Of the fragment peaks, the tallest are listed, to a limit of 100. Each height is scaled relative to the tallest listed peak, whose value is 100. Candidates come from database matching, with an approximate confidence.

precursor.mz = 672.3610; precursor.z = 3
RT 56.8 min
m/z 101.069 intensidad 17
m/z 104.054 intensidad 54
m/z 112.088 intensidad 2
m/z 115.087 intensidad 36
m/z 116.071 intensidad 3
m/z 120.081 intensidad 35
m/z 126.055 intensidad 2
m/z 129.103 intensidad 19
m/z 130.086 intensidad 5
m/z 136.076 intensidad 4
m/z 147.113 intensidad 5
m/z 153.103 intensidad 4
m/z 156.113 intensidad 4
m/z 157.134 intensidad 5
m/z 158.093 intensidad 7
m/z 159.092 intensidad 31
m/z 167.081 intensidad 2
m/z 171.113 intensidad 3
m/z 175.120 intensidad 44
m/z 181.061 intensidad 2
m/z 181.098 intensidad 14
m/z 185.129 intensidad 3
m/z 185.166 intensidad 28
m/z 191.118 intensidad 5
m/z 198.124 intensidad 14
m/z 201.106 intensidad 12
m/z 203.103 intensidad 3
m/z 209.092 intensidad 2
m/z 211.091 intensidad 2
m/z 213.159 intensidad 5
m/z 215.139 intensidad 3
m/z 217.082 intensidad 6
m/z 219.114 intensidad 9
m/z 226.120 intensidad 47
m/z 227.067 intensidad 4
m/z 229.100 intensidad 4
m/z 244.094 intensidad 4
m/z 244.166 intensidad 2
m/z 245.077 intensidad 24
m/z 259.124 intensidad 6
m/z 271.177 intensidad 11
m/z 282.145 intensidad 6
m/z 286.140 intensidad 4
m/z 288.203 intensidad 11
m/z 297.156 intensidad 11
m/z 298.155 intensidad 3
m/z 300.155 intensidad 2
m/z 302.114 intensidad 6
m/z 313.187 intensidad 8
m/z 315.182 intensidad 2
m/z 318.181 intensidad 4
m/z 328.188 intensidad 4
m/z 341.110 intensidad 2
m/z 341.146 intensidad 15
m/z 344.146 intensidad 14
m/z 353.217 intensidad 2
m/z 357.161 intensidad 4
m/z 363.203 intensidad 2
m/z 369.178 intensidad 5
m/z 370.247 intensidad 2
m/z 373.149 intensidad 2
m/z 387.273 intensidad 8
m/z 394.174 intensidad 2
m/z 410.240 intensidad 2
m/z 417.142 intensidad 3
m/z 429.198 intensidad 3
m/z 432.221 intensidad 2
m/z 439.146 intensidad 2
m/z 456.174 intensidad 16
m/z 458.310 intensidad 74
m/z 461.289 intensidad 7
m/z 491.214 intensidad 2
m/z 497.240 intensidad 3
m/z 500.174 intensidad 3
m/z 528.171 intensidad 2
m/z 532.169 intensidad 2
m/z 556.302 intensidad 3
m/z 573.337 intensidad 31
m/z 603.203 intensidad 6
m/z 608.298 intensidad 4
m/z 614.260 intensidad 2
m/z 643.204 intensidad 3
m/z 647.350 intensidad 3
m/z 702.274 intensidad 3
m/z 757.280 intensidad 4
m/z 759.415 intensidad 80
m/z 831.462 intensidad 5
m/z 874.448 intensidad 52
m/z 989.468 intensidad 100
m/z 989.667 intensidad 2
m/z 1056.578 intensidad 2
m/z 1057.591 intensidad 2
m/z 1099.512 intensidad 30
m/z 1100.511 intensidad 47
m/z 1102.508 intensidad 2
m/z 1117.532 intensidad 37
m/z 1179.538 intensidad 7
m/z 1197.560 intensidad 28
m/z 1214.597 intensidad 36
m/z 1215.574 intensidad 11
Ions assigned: 147.113 (y1 +K) | 461.289 (y3 +WK) | 647.350 (y5 +AD) | 831.462 (y7 +AI) | 1056.578 (y9 +PQ) | 213.159 (b2 +LV) | 328.188 (b3 +D) | 556.302 (b5 +EV) | 129.103 (y1-18) | 130.086 (y1-17) | 185.166 (a2) | 101.069 (Q immonium) | 120.081 (F immonium) | 159.092 (W immonium)
Call: LVDEVFAANPQAIADWKK
Confidence: 90%
Modifications: none; Calculated monoisotopic mass: 2014.0524 Da; Precursor mass error: +4.4 ppm; Matched intensity: 14%; Bonds covered: 8 of 17; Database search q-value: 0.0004; From protein: Aspartyl/glutamyl-tRNA(Asn/Gln) amidotransferase subunit B (gatB, A0AA87TEE4); Protein positions: 437-454
Further peaks fit a co-eluting peptide: MPQDDWDAVLR/2 at m/z 673.32, with 175.120 (y1) | 229.100 (b2) | 288.203 (y2) | 357.161 (b3) | 387.273 (y3) | 458.310 (y4) | 573.337 (y5) | 759.415 (y6) | 989.468 (y8) | 1117.532 (y9)

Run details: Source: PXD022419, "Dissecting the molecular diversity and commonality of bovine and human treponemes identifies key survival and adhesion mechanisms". Conditions of this sample: material: cell pellet. The sample was digested using trypsin. The data come from Q Exactive.